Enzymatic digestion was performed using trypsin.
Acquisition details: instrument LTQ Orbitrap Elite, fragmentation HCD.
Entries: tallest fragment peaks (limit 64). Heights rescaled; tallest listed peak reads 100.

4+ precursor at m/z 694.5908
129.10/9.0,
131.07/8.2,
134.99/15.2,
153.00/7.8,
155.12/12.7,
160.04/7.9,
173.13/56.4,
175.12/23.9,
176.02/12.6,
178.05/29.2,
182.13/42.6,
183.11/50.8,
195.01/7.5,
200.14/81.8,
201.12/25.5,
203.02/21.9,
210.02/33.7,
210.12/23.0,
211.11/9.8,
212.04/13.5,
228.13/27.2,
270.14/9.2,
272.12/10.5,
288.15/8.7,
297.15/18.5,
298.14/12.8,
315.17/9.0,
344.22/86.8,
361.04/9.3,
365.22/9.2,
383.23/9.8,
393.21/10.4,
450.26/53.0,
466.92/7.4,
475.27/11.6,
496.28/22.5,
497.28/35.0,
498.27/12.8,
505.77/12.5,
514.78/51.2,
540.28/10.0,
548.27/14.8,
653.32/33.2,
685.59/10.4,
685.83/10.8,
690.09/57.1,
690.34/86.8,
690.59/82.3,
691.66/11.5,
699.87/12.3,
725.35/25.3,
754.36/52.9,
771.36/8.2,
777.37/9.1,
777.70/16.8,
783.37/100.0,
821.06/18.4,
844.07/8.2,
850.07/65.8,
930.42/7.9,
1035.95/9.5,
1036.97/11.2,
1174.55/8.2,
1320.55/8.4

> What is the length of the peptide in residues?
Length: 25 residues.

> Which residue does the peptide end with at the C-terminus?
Arginine, written R.

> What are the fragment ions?
175.12 (y1 +R), 475.27 (y4 +GSR), 344.22 (y6 2+ +VL), 450.26 (y8 2+ +PD), 514.78 (y9 2+ +E), 699.87 (y12 2+ +RVD), 466.92 (y12 3+), 548.27 (y14 3+ +ED), 653.32 (y17 3+ +SLD), 691.66 (y18 3+ +D), 725.35 (y19 3+ +T), 754.36 (y20 3+ +S), 1174.55 (y21 2+ +S), 783.37 (y21 3+), 821.06 (y22 3+ +L), 850.07 (y23 3+ +S), 228.13 (b2 +QV), 315.17 (b3 +S), 393.21 (y7-NH3 2+), 505.77 (y9-H2O 2+), 210.12 (b2-H2O), 211.11 (b2-NH3), 297.15 (b3-H2O), 298.14 (b3-NH3), 1035.95 (b19-H2O 2+), 200.14 (a2), 690.09 (precursor-H2O 4+), 690.34 (precursor-NH3 4+), 173.13 (int(SL-CO)), 183.11 (int(SL-H2O)), 201.12 (int(SL)), 270.14 (int(SLS-H2O)), 288.15 (int(SLS)), 690.59 (precursor-NH3 4+ isotope)

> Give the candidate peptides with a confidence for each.
QVSLSSTDSLDEDRVDEPDVLGSRR
Estimated probability: 99%

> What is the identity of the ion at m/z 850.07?
The ion y23 3+ accounts for m/z 850.07: the last 23 residues (SLSSTDSLDEDRVDEPDVLGSRR), charge 3+.